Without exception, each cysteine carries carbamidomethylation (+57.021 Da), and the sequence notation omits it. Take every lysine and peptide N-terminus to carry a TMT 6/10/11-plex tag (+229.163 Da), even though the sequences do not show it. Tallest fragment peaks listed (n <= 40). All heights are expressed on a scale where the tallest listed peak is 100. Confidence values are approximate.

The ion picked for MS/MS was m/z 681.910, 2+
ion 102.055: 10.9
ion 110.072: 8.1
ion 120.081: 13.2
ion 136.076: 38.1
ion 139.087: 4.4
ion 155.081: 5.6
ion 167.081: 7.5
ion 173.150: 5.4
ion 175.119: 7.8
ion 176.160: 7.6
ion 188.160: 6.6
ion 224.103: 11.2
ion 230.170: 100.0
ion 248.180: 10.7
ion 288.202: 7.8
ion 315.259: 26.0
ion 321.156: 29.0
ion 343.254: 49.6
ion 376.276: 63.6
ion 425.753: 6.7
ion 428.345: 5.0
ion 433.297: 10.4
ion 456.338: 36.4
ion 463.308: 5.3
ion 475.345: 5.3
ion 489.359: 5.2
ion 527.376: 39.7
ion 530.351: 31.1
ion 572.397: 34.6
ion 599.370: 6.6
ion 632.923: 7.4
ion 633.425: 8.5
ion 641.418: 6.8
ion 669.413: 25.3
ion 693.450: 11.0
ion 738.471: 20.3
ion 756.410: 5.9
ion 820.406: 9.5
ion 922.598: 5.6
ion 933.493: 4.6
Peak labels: cleaved tag at 230.170, y1 at 376.276, b1 at 343.254, b3 at 527.376, b2 at 456.338, y3 at 572.397, a1 at 315.259, y5-H3PO4 at 738.471, b5-H3PO4 at 693.450, p-H3PO4++ iso1 at 633.425, p-H3PO4++ at 632.923, y4-H3PO4 at 641.418, y7-H3PO4 at 922.598, y2 at 475.345, a2 at 428.345
Possible sequences:
* IIAPS[Phospho]PVK: secure, 99%
Modified residues: phosphorylation on S5 | Calculated mass: 1361.8089 Da | Bonds covered: 6 of 7 | Observed mass: 1361.805 Da

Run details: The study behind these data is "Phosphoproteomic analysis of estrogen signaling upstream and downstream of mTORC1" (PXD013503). Origin (species): Homo sapiens. The experiment used Q Exactive as its mass spectrometer.